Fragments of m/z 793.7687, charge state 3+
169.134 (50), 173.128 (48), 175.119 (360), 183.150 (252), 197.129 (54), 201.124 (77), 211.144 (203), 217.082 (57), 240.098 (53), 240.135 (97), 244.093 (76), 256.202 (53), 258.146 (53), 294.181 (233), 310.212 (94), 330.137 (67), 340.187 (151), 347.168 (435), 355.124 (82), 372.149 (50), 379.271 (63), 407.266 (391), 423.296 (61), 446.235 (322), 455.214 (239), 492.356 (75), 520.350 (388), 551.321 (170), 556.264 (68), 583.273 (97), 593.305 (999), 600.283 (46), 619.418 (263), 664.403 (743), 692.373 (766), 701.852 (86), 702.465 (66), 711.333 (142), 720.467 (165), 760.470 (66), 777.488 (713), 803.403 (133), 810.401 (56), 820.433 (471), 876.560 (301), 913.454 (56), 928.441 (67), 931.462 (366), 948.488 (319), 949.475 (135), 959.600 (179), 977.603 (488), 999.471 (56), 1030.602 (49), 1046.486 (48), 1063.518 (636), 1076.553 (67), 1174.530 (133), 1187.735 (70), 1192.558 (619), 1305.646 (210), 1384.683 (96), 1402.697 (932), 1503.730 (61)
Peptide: KEPPVLIVTPLEDQQVFVGDR
Confidence: 0.99
Other possibilities: none close
Calculated monoisotopic mass: 2378.2846 Da | Precursor error: -0.1 ppm | Matched intensity: 89% | Cleavages seen: 16 of 20 | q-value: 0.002 | From protein: Myosin-binding protein C, fast-type (Mybpc2, Q5XKE0) | Species: Mus musculus | Measured neutral mass: 2378.284 Da | Peptide ends: one end was not made by the enzyme | Order taken from the database: K1-E2, P3-V5, G19-D20
Fragment ions:
169.134 50 internal PV-CO
173.128 48 internal VT-CO
175.119 360 y1+
183.150 252 internal PL-CO
197.129 54 internal PV
201.124 77 internal VT
211.144 203 internal PL
217.082 57 ?
240.098 53 ?
240.135 97 b2-H2O+
244.093 76 internal DQ
256.202 53 ?
258.146 53 b2+
294.181 233 internal PPV
310.212 94 internal PVL
330.137 67 y3-NH3+
340.187 151 internal PLE
347.168 435 y3+
355.124 82 ?
372.149 50 internal DQQ
379.271 63 ?
407.266 391 internal PPVL
423.296 61 internal PVLI
446.235 322 y4+
455.214 239 internal PLED
492.356 75 ?
520.350 388 internal PPVLI
551.321 170 b5+
556.264 68 ?
583.273 97 internal PLEDQ
593.305 999 y5+
600.283 46 ?
619.418 263 internal PPVLIV
664.403 743 b6+
692.373 766 y6+
701.852 86 y12++
702.465 66 ?
711.333 142 internal PLEDQQ
720.467 165 ?
760.470 66 ?
777.488 713 b7+
803.403 133 y7-NH3+
810.401 56 ?
820.433 471 y7+
876.560 301 b8+
913.454 56 ?
928.441 67 ?
931.462 366 y8-NH3+
948.488 319 y8+
949.475 135 ?
959.600 179 b9-H2O+
977.603 488 b9+
999.471 56 ?
1030.602 49 ?
1046.486 48 y9-NH3+
1063.518 636 y9+
1076.553 67 ?
1174.530 133 ?
1187.735 70 b11+
1192.558 619 y10+
1305.646 210 y11+
1384.683 96 y12-H2O+
1402.697 932 y12+
1503.730 61 ?

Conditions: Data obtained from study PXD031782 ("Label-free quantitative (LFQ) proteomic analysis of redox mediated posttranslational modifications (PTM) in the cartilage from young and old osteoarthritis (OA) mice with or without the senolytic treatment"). Organism of origin: Mus musculus. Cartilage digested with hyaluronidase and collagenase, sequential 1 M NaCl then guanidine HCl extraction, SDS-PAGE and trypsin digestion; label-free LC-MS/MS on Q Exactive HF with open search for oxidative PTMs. Sample details: strain: C57BL/6; material: knee joint cartilage; health: osteoarthritis (anterior cruciate ligament transection). Enzyme used for proteolysis: trypsin. Acquisition was done on Q Exactive HF.